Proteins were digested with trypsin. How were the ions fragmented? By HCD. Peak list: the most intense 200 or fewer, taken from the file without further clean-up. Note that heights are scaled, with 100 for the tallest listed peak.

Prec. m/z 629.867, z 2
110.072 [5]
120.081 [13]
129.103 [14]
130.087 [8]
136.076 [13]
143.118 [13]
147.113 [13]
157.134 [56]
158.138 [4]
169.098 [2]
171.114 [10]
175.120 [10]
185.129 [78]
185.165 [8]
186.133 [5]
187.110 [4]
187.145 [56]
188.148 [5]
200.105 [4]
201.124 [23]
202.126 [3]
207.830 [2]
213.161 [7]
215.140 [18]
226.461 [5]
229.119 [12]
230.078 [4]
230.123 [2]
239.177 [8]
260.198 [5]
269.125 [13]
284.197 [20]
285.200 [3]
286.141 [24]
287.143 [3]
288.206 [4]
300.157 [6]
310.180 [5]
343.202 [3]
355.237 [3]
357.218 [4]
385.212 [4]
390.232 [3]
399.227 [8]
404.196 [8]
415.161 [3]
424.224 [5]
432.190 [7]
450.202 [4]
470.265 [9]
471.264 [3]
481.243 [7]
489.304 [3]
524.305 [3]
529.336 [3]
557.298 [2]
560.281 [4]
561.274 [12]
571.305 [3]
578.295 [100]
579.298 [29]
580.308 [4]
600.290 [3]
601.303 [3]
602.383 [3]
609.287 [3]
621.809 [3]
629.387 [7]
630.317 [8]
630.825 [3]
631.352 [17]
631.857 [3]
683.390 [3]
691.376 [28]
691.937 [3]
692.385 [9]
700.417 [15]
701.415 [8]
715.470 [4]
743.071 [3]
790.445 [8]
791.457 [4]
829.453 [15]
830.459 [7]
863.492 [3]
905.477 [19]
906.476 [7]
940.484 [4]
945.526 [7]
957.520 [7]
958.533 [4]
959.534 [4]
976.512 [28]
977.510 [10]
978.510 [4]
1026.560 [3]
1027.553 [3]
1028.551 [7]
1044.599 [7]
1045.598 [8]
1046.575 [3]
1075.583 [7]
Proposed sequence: TIVDDLKVDLK, 0.90
Modifications: none
Explained intensity: 15%
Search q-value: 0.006
Observed mass: 1257.719 Da
Fragment annotation: y1 (147.113), y2 (260.198), y5 (602.383), y6 (715.470), y8 (945.526), y9 (1044.599), b2 (215.140), y1-H2O (129.103), y1-NH3 (130.087), y3-H2O (357.218), a2 (187.145), a2 iso1 (188.148), y9 iso1 (1045.598)